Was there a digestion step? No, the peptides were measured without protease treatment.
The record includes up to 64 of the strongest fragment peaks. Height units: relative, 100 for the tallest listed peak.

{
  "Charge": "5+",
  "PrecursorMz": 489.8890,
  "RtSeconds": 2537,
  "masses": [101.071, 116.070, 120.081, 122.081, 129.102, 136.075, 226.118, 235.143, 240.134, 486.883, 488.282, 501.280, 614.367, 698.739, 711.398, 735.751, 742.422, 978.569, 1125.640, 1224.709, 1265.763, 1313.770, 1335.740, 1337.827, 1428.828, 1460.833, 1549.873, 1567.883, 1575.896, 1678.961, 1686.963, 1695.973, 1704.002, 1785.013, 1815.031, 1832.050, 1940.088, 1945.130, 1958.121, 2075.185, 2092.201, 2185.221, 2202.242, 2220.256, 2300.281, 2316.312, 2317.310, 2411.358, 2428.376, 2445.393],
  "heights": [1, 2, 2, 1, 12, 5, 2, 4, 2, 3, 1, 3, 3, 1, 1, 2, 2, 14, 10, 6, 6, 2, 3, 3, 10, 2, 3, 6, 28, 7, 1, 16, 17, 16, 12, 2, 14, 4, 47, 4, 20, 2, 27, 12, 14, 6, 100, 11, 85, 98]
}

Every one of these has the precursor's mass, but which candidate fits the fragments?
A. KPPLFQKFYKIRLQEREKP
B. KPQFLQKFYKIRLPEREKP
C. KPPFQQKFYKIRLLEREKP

Option B, KPQFLQKFYKIRLPEREKP. b and y ions that find a matching peak: 4 for A, 14 for B and 5 for C.

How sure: almost certain, 99%
Peaks accounted for: 101.071 [imm. Q], 116.070 [y1], 120.081 [imm. F], 136.075 [imm. Y], 226.118 [internal-PQ], 501.280 [b4], 614.367 [b5], 742.422 [b6], 1265.763 [y10], 1428.828 [y11], 1575.896 [y12], 1686.963 [y13-NH3], 1704.002 [y13], 1815.031 [y14-NH3], 1832.050 [y14], 1945.130 [y15], 2075.185 [y16-NH3], 2092.201 [y16], 2185.221 [b17-NH3], 2202.242 [b17], 2220.256 [y17], 2300.281 [y18-NH3], 2317.310 [y18], 2445.393 [precursor]